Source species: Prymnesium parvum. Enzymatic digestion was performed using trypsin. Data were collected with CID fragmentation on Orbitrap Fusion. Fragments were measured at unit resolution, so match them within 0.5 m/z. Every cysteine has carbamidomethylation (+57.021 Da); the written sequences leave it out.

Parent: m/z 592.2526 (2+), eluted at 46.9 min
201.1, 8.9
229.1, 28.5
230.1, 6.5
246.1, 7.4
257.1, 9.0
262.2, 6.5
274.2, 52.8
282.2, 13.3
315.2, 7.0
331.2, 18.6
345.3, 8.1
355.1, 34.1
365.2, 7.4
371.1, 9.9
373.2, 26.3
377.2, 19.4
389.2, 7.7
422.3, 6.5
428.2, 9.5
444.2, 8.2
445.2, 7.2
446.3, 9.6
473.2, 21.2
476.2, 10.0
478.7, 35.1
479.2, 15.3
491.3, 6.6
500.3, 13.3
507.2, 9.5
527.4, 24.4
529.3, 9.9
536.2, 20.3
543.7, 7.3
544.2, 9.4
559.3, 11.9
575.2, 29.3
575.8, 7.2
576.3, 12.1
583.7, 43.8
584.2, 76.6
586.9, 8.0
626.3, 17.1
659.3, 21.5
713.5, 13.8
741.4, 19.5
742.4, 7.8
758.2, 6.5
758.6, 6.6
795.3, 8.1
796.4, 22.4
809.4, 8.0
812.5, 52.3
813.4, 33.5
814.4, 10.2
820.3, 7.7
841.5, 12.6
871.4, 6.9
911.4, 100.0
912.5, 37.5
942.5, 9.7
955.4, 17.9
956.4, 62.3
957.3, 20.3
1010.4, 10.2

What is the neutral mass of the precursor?
Neutral mass = 2 × (m/z − 1.00728) = 1182.491 Da.

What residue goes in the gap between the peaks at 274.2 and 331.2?
The gap is 57.0, which matches glycine (G), residue mass 57.0.

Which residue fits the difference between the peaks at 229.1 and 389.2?
With a residue mass of 160.0, cysteine (C) with carbamidomethylation matches the gap of 160.1.

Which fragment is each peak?
274.2 [y2]; 331.2 [y3]; 446.3 [y4]; 355.1 [y6²⁺]; 795.3 [y7]; 955.4 [y8]; 229.1 [b2]; 389.2 [b3]; 476.2 [b4]; 257.1 [y2-NH3]; 428.2 [y4-H2O]; 575.2 [y5-H2O]; 371.1 [b3-H2O]; 201.1 [a2]; 584.2 [precursor-NH3²⁺]

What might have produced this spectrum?
VECSDFDGVR (confidence 0.99)

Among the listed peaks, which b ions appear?
b2, b3 and b4.

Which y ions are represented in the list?
y2, y3, y4, y6, y7 and y8.

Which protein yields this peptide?
Arp2/3 complex 34 kDa subunit (AB1Y20_023017, A0AB34JCU1), residues 38 to 47.